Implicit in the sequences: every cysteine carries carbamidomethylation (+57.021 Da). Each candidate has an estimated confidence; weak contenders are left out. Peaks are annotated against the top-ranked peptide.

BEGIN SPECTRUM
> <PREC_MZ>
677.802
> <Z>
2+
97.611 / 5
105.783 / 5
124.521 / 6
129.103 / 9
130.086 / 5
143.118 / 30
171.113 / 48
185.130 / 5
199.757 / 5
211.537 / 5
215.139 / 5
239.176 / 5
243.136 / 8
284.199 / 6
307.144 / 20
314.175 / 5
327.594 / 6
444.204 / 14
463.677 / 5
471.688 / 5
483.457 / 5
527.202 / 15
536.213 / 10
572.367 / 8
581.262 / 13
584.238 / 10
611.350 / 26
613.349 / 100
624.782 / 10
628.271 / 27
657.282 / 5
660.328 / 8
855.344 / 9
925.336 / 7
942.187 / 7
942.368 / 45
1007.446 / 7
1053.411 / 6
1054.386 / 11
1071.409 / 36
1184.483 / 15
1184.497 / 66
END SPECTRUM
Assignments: 307.144 -> y2; 444.204 -> y3; 581.262 -> y4; 855.344 -> y6; 942.368 -> y7; 471.688 -> y7^2; 1071.409 -> y8; 536.213 -> y8^2; 1184.497 -> y9; 628.271 -> y10^2; 171.113 -> b2; 284.199 -> b3; 129.103 -> y1-H2O; 130.086 -> y1-NH3; 925.336 -> y7-NH3; 1053.411 -> y8-H2O; 1054.386 -> y8-NH3; 527.202 -> y8-H2O^2; 584.238 -> y9-NH3^2; 143.118 -> a2; 185.130 -> internal AL; 215.139 -> internal LE-CO; 243.136 -> internal LE
Match: VALESCNHHCK
Chance of being right: 0.99
Mods: only the fixed ones; Elemental formula: C54H87N19O18S2; Calculated monoisotopic mass: 1353.5918 Da; Intensity explained: 63%; Bonds covered: 8 of 10; Protein: N-acetylmuramic acid 6-phosphate etherase (HWQ14_13295, A0A7H8UGI7); Protein positions: 243-253; Taxon: Enterobacter cloacae; Precursor neutral mass: 1353.589 Da; Stretches of unproven order: C6-N7, C10-K11

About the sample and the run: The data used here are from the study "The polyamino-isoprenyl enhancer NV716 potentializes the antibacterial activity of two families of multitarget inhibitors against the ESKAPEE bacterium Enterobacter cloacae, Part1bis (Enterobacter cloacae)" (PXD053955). The analysed material came from Enterobacter cloacae. The sample: strain: ATCC 23355; material: cell lysate; extract: streptavidin enrichment of click-labelled proteins. Digestion enzyme: trypsin. The measurements were made on Q Exactive Plus. These are deconvoluted peaks, so an ion of higher charge, the precursor included, can appear at its 1+ m/z.